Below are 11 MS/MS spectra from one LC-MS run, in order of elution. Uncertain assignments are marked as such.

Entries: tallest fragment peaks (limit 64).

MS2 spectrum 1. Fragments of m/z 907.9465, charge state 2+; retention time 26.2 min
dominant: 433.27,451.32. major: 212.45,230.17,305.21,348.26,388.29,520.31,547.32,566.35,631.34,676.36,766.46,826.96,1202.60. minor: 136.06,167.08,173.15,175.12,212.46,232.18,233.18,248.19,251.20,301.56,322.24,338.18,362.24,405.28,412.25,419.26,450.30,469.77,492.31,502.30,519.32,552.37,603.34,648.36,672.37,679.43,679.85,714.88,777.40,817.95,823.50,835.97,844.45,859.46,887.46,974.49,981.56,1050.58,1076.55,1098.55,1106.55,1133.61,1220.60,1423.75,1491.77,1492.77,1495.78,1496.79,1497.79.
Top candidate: [TMTpro]-QSM[Oxidation]S[Phospho]SQSLDK[TMTpro] - highly likely, 95%
Intensity explained: 37% | Bonds covered: 7 of 9 | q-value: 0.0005 | Source protein: Amyloid-beta A4 precursor protein-binding family A member 1 (Apba1, B2RUJ5) | Observed mass: 1813.878 Da
Peak assignments:
451.32 y1
566.35 y2
679.43 y3
766.46 y4
981.56 y6
433.27 b1
520.31 b2
1050.58 y7-H3PO4
502.30 b2-H2O
603.34 b3-CH4SO
405.28 a1
492.31 a2
305.21 cleaved tag

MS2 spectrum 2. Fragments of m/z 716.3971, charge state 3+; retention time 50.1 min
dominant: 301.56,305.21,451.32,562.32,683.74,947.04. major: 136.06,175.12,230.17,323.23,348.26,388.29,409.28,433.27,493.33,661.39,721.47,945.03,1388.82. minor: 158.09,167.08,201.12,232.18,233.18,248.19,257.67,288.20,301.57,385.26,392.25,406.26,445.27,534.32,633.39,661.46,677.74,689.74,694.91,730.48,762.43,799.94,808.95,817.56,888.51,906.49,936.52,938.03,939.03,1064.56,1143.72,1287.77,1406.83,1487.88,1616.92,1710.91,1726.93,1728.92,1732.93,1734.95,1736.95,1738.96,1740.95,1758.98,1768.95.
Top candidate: [TMTpro]-QEVTGSSAVS[Phospho]PIRK[TMTpro] - almost certain, 99%
Intensity explained: 44% | Bonds covered: 8 of 13 | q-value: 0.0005 | Source protein: Connector enhancer of kinase suppressor of ras 2 (Cnksr2, Q80YA9) | Observed mass: 2146.169 Da
Peak assignments:
451.32 y1
817.56 y4
409.28 y4^2
433.27 b1
562.32 b2
661.39 b3
762.43 b4
906.49 b6
1064.56 b8
493.33 y6-H3PO4^2
1143.72 y8-H3PO4
1287.77 y10-H3PO4
1388.82 y11-H3PO4
694.91 y11-H3PO4^2
1487.88 y12-H3PO4
1616.92 y13-H3PO4
799.94 b13-H3PO4^2
534.32 a2
633.39 a3
683.74 p-H3PO4^3
305.21 cleaved tag

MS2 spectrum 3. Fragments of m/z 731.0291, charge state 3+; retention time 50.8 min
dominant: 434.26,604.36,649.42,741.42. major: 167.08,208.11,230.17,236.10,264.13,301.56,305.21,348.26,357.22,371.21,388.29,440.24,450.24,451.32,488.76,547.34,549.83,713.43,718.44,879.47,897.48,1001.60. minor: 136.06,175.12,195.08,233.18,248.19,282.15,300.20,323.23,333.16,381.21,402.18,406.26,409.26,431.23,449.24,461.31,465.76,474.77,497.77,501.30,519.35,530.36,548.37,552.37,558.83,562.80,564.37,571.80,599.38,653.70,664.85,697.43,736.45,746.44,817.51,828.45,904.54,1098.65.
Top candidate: [TMTpro]-EIGHSS[Phospho]PPSVS[Phospho]PK[TMTpro]T - highly likely, 85%; [TMTpro]-EIGHSS[Phospho]PPS[Phospho]VSPK[TMTpro]T - less likely, 10%
The peaks do not settle the modification site.
Intensity explained: 55% | Bonds covered: 7 of 13 | Source protein: Lysosomal cholesterol signaling protein (Gpr155, A2AWR3) | Observed mass: 2190.065 Da
Peak assignments, taking the likeliest candidate:
552.37 y2
649.42 y3
434.26 b1
547.34 b2
604.36 b3
741.42 b4
371.21 b4^2
828.45 b5
718.44 y4-H3PO4
817.51 y5-H3PO4
409.26 y5-H3PO4^2
904.54 y6-H3PO4
1001.60 y7-H3PO4
501.30 y7-H3PO4^2
1098.65 y8-H3PO4
549.83 y8-H3PO4^2
897.48 b6-H3PO4
449.24 b6-H3PO4^2
497.77 b7-H3PO4^2
406.26 a1
519.35 a2
713.43 a4
264.13 PPS-H2O internal
282.15 PPS internal
381.21 PPSV internal
530.36 PK[TMTpro] internal
305.21 cleaved tag

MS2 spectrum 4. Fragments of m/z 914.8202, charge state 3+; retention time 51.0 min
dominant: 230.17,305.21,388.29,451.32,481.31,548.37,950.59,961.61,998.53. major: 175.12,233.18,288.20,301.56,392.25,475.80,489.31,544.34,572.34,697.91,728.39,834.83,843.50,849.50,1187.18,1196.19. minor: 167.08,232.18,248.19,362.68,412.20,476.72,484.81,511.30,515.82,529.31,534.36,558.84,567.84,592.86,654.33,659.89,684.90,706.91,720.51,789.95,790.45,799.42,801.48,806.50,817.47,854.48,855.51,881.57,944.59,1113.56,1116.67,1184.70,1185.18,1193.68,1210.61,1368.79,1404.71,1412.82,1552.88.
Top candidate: [TMTpro]-SGK[TMTpro]S[Phospho]PSPSPTS[Phospho]PGSLRK[TMTpro] - highly likely, 90%; [TMTpro]-SGK[TMTpro]SPS[Phospho]PSPTS[Phospho]PGSLRK[TMTpro] - less likely, 10%
The peaks do not settle the modification site.
Intensity explained: 36% | Bonds covered: 6 of 16 | Source protein: Serine/threonine-protein kinase DCLK1 (Dclk1, Q9JLM8) | Observed mass: 2741.439 Da
Peak assignments, taking the likeliest candidate:
451.32 y1
720.51 y3
961.61 y6
481.31 y6^2
799.42 y12^2
392.25 b1
881.57 b3
944.59 y6-NH3
515.82 y7-H3PO4^2
1412.82 y11-H3PO4
706.91 y11-H3PO4^2
950.59 b4-H3PO4
475.80 b4-H3PO4^2
567.84 b6-H3PO4^2
659.89 b8-H3PO4^2
511.30 PGSLR internal
305.21 cleaved tag

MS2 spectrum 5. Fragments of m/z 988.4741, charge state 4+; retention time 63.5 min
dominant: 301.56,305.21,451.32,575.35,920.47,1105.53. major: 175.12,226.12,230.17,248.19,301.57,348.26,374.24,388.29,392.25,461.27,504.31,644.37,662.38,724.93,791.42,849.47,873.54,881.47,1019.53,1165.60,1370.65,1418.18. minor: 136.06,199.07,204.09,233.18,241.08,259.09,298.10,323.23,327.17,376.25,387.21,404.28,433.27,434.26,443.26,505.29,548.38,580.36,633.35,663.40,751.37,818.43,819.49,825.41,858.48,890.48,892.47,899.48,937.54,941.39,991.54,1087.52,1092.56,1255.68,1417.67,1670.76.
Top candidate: [TMTpro]-AGAASEEVPQTS[Phospho]LSSARPGTPSDHQPQEATQFER - less likely, 20%; [TMTpro]-AGAASEEVPQTSLS[Phospho]SARPGTPSDHQPQEATQFER - less likely, 15%; [TMTpro]-AGAASEEVPQTSLSSARPGT[Phospho]PSDHQPQEATQFER - less likely, 15%; [TMTpro]-AGAASEEVPQTSLSS[Phospho]ARPGTPSDHQPQEATQFER - less likely, 15%; something unlisted - less likely, 35%
The peaks do not settle the modification site.
Observed mass: 3949.867 Da
Peak assignments, taking the likeliest candidate:
175.12 y1
226.12 y3^2
751.37 y6
1105.53 y9
1370.65 y11
376.25 b1
433.27 b2
504.31 b3
575.35 b4
662.38 b5
791.42 b6
920.47 b7
1019.53 b8
1087.52 y9-H2O
1417.67 y26-H3PO4^2
644.37 b5-H2O
1092.56 b20-H3PO4^2
348.26 a1
892.47 a7
991.54 a8
327.17 PQT internal
305.21 cleaved tag
1418.18 y26-H3PO4^2 isotope

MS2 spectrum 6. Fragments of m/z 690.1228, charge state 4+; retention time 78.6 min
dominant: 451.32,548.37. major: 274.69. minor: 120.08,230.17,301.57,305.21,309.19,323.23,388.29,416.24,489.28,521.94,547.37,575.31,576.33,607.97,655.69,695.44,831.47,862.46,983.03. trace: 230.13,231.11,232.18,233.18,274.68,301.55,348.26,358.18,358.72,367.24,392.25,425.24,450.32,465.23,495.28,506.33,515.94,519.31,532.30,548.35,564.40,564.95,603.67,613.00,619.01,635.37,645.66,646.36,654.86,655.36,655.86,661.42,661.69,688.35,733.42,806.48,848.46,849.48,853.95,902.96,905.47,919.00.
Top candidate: [TMTpro]-SRS[Phospho]VDK[TMTpro]SDEELQFPK[TMTpro] - almost certain, 99%
Intensity explained: 67% | Bonds covered: 12 of 14 | Source protein: Protein spire homolog 1 (Spire1, Q52KF3) | Observed mass: 2756.462 Da
Peak assignments:
451.32 y1
548.37 y2
274.69 y2^2
695.44 y3
655.36 y8^2
392.25 b1
548.35 b2
274.68 b2^2
358.18 b3^2
465.23 b5^2
521.94 b8^3
564.95 b9^3
607.97 b10^3
645.66 b11^3
688.35 b12^3
806.48 y4-NH3
309.19 b3-H3PO4^2
358.72 b4-H3PO4^2
831.47 b5-H3PO4
416.24 b5-H3PO4^2
733.42 b8-H3PO4^2
862.46 b10-H3PO4^2
919.00 b11-H3PO4^2
983.03 b12-H3PO4^2
635.37 DK[TMTpro]S internal
120.08 Imm-F
305.21 cleaved tag
655.86 y8^2 isotope

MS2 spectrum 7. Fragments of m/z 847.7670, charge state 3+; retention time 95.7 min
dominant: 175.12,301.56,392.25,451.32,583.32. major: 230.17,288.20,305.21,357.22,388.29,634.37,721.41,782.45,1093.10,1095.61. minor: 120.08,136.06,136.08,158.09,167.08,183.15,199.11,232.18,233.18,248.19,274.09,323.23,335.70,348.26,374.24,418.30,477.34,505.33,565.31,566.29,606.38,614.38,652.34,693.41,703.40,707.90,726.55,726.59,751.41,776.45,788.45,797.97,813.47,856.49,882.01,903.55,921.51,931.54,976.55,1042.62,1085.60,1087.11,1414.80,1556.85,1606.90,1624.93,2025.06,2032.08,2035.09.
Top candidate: [TMTpro]-SLESPLSSGK[TMTpro]VS[Phospho]PES[Phospho]IR - almost certain, 98%
Intensity explained: 44% | Bonds covered: 8 of 16 | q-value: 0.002 | Source protein: Protein turtle homolog B (Igsf9b, E9PZ19) | Observed mass: 2540.279 Da
Peak assignments:
175.12 y1
288.20 y2
392.25 b1
505.33 b2
634.37 b3
721.41 b4
931.54 b6
797.97 b10^2
158.09 y1-NH3
357.22 y3-H3PO4
583.32 y5-H3PO4
703.40 b4-H2O
882.01 b12-H3PO4^2
477.34 a2
606.38 a3
693.41 a4
903.55 a6
305.21 cleaved tag

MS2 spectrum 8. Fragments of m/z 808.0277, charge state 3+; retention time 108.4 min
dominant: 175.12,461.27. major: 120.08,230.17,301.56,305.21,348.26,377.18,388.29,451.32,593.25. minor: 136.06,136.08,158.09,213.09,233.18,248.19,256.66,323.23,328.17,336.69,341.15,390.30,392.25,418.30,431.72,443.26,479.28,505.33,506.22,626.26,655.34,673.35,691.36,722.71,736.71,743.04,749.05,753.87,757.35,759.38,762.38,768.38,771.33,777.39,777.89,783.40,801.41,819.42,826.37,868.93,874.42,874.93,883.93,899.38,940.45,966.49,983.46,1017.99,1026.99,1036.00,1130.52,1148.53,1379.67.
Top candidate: [TMTpro]-SS[Phospho]PDQFLFSS[Phospho]LRSESDR - about even, 55%; [TMTpro]-SS[Phospho]PDQFLFS[Phospho]SLRSESDR - less likely, 35%; [TMTpro]-SSPDQFLFS[Phospho]S[Phospho]LRSESDR - less likely, 5%
The peaks do not settle the modification site.
Source protein: Ribosomal protein S6 kinase delta-1 (Rps6kc1, Q8BLK9) | Observed mass: 2421.061 Da
Peak assignments, taking the likeliest candidate:
175.12 y1
377.18 y3
506.22 y4
593.25 y5
431.72 y7^2
392.25 b1
771.33 b4
899.38 b5
158.09 y1-NH3
777.39 y13-H3PO4^2
461.27 b2-H3PO4
673.35 b4-H3PO4
801.41 b5-H3PO4
341.15 PDQ internal
120.08 Imm-F
305.21 cleaved tag
777.89 y13-H3PO4^2 isotope

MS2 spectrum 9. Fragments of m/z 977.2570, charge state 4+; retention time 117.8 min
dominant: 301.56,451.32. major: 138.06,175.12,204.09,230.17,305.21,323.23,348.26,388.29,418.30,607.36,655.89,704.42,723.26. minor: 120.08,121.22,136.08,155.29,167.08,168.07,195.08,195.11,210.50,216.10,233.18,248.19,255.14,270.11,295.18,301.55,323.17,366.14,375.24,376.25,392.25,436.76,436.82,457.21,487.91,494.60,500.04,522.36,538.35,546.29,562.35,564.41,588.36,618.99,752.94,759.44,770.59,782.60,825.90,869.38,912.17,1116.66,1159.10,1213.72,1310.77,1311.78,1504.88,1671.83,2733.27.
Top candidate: [TMTpro]-SK[TMTpro]GS[Phospho]LEITES[Phospho]QSADAEPPPPPK[TMTpro]PDLSR - less likely, 25%; [TMTpro]-SK[TMTpro]GS[Phospho]LEIT[Phospho]ESQSADAEPPPPPK[TMTpro]PDLSR - less likely, 25%; [TMTpro]-SK[TMTpro]GS[Phospho]LEITESQS[Phospho]ADAEPPPPPK[TMTpro]PDLSR - less likely, 20%; [TMTpro]-SK[TMTpro]GSLEIT[Phospho]ESQS[Phospho]ADAEPPPPPK[TMTpro]PDLSR - less likely, 5%; something unlisted - less likely, 25%
The peaks do not settle the modification site.
Observed mass: 3904.999 Da
Peak assignments, taking the likeliest candidate:
175.12 y1
375.24 y3
1116.66 y7
1213.72 y8
607.36 y8^2
1310.77 y9
655.89 y9^2
704.42 y10^2
1504.88 y11
752.94 y11^2
392.25 b1
305.21 cleaved tag

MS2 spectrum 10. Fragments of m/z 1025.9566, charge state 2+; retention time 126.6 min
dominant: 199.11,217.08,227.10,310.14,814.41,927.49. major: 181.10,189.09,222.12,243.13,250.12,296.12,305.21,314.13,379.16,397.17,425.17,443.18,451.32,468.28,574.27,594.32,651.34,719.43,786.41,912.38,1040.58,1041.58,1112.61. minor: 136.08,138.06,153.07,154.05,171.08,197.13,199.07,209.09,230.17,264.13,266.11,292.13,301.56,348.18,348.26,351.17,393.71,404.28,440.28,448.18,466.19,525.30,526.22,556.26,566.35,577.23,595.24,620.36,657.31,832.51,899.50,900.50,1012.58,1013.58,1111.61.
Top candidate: [TMTpro]-YGS[Phospho]GYLLAST[Phospho]PESEL - highly likely, 90%; [TMTpro]-YGS[Phospho]GYLLAS[Phospho]TPESEL - less likely, 10%
The peaks do not settle the modification site.
Intensity explained: 39% | Bonds covered: 5 of 14 | Source protein: Sodium-dependent neutral amino acid transporter SLC6A17 (Slc6a17, Q8BJI1) | Observed mass: 2049.899 Da
Peak assignments, taking the likeliest candidate:
348.18 y3
574.27 y5
468.28 b1
525.30 b2
912.38 b5
243.13 y2-H2O
556.26 y5-H2O
657.31 y6-H3PO4
594.32 b3-H3PO4
651.34 b4-H3PO4
814.41 b5-H3PO4
927.49 b6-H3PO4
1040.58 b7-H3PO4
1111.61 b8-H3PO4
440.28 a1
296.12 PES-H2O internal
314.13 PES internal
443.18 PESE internal
136.08 Imm-Y
305.21 cleaved tag
1041.58 b7-H3PO4 isotope

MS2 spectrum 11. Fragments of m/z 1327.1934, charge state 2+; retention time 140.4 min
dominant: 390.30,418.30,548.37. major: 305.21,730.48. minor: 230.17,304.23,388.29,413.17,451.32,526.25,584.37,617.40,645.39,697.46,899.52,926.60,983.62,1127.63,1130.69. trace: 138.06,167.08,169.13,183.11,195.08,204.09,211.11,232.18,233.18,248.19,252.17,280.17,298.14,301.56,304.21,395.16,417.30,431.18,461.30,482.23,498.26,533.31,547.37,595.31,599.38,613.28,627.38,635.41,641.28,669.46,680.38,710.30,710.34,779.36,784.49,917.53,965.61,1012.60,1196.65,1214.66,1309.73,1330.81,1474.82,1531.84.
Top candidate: [TMTpro]-LPS[Phospho]ISDLDSIFGPVLS[Phospho]PK[TMTpro] - highly likely, 90%; [TMTpro]-LPSIS[Phospho]DLDSIFGPVLS[Phospho]PK[TMTpro] - less likely, 10%
The peaks do not settle the modification site.
Intensity explained: 73% | Bonds covered: 3 of 17 | Source protein: SH3-containing GRB2-like protein 3-interacting protein 1 (Sgip1, Q8VD37) | Observed mass: 2652.372 Da
Peak assignments, taking the likeliest candidate:
451.32 y1
548.37 y2
418.30 b1
617.40 y3-H3PO4
730.48 y4-H3PO4
926.60 y6-H3PO4
983.62 y7-H3PO4
1130.69 y8-H3PO4
1330.81 y10-H3PO4
584.37 b3-H3PO4
697.46 b4-H3PO4
784.49 b5-H3PO4
899.52 b6-H3PO4
1012.60 b7-H3PO4
1127.63 b8-H3PO4
1214.66 b9-H3PO4
1474.82 b11-H3PO4
1531.84 b12-H3PO4
390.30 a1
431.18 SDLD internal
305.21 cleaved tag

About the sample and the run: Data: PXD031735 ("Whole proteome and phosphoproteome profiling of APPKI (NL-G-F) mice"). Source species: Mus musculus. Recorded for this sample: material: brain. Protein cleavage by trypsin. Mass spectrometer Q Exactive HF, fragmentation HCD.